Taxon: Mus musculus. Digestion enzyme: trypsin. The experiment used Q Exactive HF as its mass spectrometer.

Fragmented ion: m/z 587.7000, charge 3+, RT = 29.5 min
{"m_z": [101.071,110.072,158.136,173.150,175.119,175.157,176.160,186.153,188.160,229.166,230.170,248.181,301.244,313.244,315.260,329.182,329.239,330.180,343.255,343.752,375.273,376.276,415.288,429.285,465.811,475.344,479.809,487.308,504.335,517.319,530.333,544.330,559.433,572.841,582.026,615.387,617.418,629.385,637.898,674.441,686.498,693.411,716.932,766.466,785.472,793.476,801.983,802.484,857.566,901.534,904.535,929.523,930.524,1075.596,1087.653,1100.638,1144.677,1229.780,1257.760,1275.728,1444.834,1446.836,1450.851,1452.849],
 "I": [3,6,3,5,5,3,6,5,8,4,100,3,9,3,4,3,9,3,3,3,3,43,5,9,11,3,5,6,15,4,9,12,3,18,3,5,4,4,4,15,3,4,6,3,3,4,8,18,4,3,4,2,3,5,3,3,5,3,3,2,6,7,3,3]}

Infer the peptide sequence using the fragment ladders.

The precursor at m/z 587.7000, charge 3+, has a neutral mass of 1760.078 Da.

The y-ion series, read from the C-terminus, with a start of 19.018 (water plus a proton):
y1 376.276: +357.258 = K(+229.16)
y2 504.335: +128.059 = Q
y3 617.418: +113.083 = L/I
y4 674.441: +57.023 = G
y6 904.535: +230.094 = possibly E + T, or M + V (order not shown)
y8 1075.596: +171.061 = possibly G + N (order not shown)
Step from the final y ion to the whole peptide (MH+): 685.49 = possibly K(+229.16) + V, after taking off the terminal +229.16 (order not shown)

With a proton (1.007) as the starting point, the b ladder from the N-terminus reads:
b1 329.239: +328.232 = V with the terminal +229.16
b2 686.498: +357.259 = K(+229.16)
b4 857.566: +171.068 = possibly G + N (order not shown)
b6 1087.653: +230.087 = possibly E + T (order not shown)
b7 1144.677: +57.024 = G
b8 1257.760: +113.083 = L/I
MH+ minus water minus the last b ion: 485.31 = possibly K(+229.16) + Q (order not shown)

Together the steps give (+229.16)-VK(+229.16)[171.068][230.087]GLQK(+229.16), with each open stretch written as its mass. L = Leu or Ile.

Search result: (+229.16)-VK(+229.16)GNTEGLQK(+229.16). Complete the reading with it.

The gap of 171.068 is GN, calculated 171.064.
The gap of 230.087 is TE, calculated 230.090.
Peptide mass: 1760.076 Da (calculated).

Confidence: high, 99%
Assigned peaks:
101.071 → immonium Q
230.170 → cleaved tag
301.244 → a1+
329.239 → b1+
343.752 → b2++
376.276 → y1+
415.288 → K(+229.16)G internal
429.285 → b4++
479.809 → b5++
487.308 → y2-NH3+
504.335 → y2+
544.330 → b6++
572.841 → b7++
582.026 → p-NH3+++
617.418 → y3+
629.385 → b8++
674.441 → y4+
686.498 → b2+
693.411 → b9++
716.932 → y9++
785.472 → y5-H2O+
857.566 → b4+
904.535 → y6+
1075.596 → y8+
1087.653 → b6+
1144.677 → b7+
1257.760 → b8+